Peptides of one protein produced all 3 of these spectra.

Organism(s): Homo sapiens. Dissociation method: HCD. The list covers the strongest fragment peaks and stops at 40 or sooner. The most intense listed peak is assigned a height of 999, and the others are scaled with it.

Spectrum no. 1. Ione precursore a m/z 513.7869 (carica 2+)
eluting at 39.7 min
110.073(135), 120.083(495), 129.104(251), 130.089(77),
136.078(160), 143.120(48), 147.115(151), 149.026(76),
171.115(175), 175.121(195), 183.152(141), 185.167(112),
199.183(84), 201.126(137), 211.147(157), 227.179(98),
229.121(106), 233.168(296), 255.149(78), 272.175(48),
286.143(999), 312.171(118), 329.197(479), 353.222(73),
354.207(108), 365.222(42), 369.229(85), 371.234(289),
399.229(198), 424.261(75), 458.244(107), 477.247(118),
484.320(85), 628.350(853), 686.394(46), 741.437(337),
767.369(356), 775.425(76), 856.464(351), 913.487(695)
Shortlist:
  LGDLLGEGPR, almost certain, 99%
Matched peaks: 286.143 (b3); 628.350 (y6); 913.487 (y9); 329.197 (y3); 856.464 (y8); 741.437 (y7); 371.234 (a4); 399.229 (b4); 175.121 (y1); 171.115 (b2); 201.126 (internal DL-CO); 312.171 (y3-NH3); 458.244 (y4); 229.121 (internal DL); 227.179 (internal LL); 199.183 (internal LL-CO); 255.149 (y2-NH3); 272.175 (y2); 143.120 (a2)

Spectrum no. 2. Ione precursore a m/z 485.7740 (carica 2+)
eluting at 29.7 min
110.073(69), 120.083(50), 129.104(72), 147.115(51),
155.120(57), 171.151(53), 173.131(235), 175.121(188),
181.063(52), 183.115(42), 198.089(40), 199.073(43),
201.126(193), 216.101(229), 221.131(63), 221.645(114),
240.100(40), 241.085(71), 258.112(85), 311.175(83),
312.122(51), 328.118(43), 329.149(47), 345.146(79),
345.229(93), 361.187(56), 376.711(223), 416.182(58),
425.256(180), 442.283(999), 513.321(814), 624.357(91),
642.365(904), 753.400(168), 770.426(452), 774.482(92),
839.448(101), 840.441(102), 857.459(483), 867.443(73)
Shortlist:
  LSQEAPGLR, almost certain, 99%
Matched peaks: 442.283 (y4); 642.365 (y6); 513.321 (y5); 857.459 (y8); 770.426 (y7); 173.131 (a2); 216.101 (internal SQ); 376.711 (y7-H2O 2+); 201.126 (b2); 175.121 (y1); 425.256 (y4-NH3); 753.400 (y7-NH3); 221.645 (y4 2+); 839.448 (y8-H2O); 345.229 (y3); 624.357 (y6-H2O); 258.112 (internal QE); 311.175 (b3-H2O); 345.146 (internal SQE); 416.182 (internal SQEA); 329.149 (internal QEA); 183.115 (b2-H2O); 198.089 (internal SQ-H2O); 240.100 (internal QE-H2O)

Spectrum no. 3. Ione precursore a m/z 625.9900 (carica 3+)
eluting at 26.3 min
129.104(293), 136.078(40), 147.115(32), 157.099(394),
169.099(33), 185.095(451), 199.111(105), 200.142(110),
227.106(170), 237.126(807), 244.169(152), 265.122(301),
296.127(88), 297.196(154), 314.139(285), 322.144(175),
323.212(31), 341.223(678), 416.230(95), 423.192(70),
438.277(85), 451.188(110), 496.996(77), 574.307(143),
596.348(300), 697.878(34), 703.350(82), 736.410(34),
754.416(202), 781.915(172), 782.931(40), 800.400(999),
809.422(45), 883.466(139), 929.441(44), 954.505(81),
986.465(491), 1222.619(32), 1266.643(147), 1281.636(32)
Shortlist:
  SPEPAKPSQAEGTPGTPPK, almost certain, 99%
Matched peaks: 341.223 (y3); 185.095 (b2); 157.099 (a2); 596.348 (y6); 129.104 (y1-H2O); 314.139 (b3); 754.416 (y8); 781.915 (y16 2+); 227.106 (internal PE); 297.196 (internal PAK); 244.169 (y2); 1266.643 (y13); 883.466 (y9); 200.142 (internal AK); 199.111 (internal TP); 296.127 (b3-H2O); 954.505 (y10); 736.410 (y8-H2O); 697.878 (y14 2+); 169.099 (internal PA); 147.115 (y1); 323.212 (y3-H2O)

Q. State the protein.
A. Pleckstrin homology domain-containing family O member 2 (PLEKHO2, Q8TD55).

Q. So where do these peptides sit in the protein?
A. SPEPAKPSQAEGTPGTPPK (349-367), LGDLLGEGPR (391-400), LSQEAPGLR (467-475).

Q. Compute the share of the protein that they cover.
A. 38 of 490 residues, which is 8%.